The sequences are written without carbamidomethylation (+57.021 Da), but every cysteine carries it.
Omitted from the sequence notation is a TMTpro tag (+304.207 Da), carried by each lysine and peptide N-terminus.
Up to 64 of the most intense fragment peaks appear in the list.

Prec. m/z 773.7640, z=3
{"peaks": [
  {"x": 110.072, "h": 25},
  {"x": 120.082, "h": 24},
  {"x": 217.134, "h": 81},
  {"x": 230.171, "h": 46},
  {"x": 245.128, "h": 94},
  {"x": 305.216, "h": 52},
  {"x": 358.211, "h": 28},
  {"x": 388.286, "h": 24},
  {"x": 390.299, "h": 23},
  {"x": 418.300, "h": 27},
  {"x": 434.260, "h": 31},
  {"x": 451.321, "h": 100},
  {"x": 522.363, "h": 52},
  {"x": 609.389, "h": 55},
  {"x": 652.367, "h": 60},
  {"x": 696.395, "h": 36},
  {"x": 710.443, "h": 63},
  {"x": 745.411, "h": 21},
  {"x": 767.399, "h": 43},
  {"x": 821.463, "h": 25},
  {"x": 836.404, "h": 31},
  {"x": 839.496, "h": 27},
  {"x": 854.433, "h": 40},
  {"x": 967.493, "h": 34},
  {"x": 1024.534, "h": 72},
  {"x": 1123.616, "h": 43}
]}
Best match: EFADSLGVPFLETSAK
Est. probability: 99%
Competing matches: -
PTMs: only the fixed ones
Bond coverage: 12 of 15
Source protein: Ras-related protein Rab-1B (Rab1b, Q9D1G1)
Protein's organism: Mus musculus
Neutral mass: 2318.270 Da
Explained peaks:
| m/z | ion |
|---|---|
| 120.082 | imm(F) |
| 217.134 | int. PF-CO |
| 245.128 | int. PF |
| 305.216 | intact tag |
| 434.260 | b1 |
| 451.321 | y1 |
| 522.363 | y2 |
| 609.389 | y3 |
| 652.367 | b3 |
| 710.443 | y4 |
| 767.399 | b4 |
| 821.463 | y5-H2O |
| 836.404 | b5-H2O |
| 839.496 | y5 |
| 854.433 | b5 |
| 967.493 | b6 |
| 1024.534 | b7 |
| 1123.616 | b8 |

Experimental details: Species of origin: Mus musculus. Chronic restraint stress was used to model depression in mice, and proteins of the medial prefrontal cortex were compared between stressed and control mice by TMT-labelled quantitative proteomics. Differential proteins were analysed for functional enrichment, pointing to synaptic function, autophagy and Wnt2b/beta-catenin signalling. Medial prefrontal cortex lysed in SDS buffer with protease inhibitors, reduced with DTT, alkylated with iodoacetamide, acetone precipitated, digested, TMT labelled; LC-MS/MS on Orbitrap Fusion Lumos. Sample details: material: medial prefrontal cortex. Enzyme: trypsin. For these measurements the instrument was Orbitrap Fusion Lumos.